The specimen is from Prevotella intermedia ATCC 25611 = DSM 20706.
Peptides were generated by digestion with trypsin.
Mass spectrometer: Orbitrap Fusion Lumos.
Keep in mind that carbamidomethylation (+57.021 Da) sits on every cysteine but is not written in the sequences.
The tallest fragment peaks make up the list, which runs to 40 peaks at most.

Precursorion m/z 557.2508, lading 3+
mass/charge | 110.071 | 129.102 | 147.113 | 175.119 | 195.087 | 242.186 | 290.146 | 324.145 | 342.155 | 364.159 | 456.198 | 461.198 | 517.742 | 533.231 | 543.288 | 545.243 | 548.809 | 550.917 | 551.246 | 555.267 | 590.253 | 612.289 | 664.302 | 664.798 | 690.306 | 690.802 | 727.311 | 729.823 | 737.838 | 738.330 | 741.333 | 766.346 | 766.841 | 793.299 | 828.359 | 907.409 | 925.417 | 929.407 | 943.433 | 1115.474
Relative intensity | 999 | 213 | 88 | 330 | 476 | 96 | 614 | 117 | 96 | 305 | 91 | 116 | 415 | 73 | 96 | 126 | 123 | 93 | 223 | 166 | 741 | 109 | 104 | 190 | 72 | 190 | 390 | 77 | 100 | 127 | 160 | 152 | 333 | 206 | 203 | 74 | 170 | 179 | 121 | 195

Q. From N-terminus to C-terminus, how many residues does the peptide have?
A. The peptide has 16 residues.

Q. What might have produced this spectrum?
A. HGFGGVGQ[+0.9840]TTHGQDDR [90%]

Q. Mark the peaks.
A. 110.071: imm. H; 175.119: y_1; 195.087: b_2; 290.146: y_2; 324.145: b_3-H2O; 342.155: b_3; 364.159: y_6²⁺; 456.198: b_5; 533.231: y_4; 551.246: p-H2O³⁺; 555.267: b_6; 590.253: y_5; 612.289: b_7; 664.798: y_13²⁺; 690.802: b_14²⁺; 727.311: y_6; 729.823: y_14-NH3²⁺; 738.330: y_14²⁺; 741.333: b_8; 766.841: y_15²⁺; 828.359: y_7; 925.417: b_10-H2O; 929.407: y_8; 943.433: b_10; 1115.474: y_10

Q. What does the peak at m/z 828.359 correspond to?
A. The signal at m/z 828.359 is annotated y_7: the last 7 residues (THGQDDR), charge 1+.

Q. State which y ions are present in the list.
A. y1, y2, y4, y5, y6, y7, y8, y10, y13, y14 and y15.